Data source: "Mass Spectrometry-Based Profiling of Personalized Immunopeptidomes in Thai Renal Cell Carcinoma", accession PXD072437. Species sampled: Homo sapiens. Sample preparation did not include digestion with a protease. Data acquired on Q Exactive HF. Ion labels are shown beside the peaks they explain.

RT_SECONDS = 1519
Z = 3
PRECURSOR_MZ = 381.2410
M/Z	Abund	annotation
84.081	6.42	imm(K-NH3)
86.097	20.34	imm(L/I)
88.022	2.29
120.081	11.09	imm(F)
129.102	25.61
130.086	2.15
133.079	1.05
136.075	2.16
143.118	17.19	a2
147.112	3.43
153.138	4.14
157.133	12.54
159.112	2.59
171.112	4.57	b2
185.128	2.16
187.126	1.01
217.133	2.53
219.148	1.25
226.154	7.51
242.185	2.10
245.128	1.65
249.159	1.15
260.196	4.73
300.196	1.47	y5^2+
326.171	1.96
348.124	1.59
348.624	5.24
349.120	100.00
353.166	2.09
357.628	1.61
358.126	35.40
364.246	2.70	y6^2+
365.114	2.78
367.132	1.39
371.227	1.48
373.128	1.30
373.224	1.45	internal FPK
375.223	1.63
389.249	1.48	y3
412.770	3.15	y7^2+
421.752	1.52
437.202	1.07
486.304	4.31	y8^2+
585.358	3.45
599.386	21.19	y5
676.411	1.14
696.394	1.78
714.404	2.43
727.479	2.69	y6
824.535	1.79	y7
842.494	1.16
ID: AVFPKPLITR
Estimated confidence: 0.99
Other possibilities: nothing close
Mods: none | Calculated mass: 1140.7019 Da | Error: -0.7 ppm | Matched intensity: 29% | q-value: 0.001 | Protein match: Neuropilin-1 (NRP1, O14786) | Location: 393-402 | Protein's organism: Homo sapiens | Stretches of unproven order: A1-V2, P6-L7, I8-R10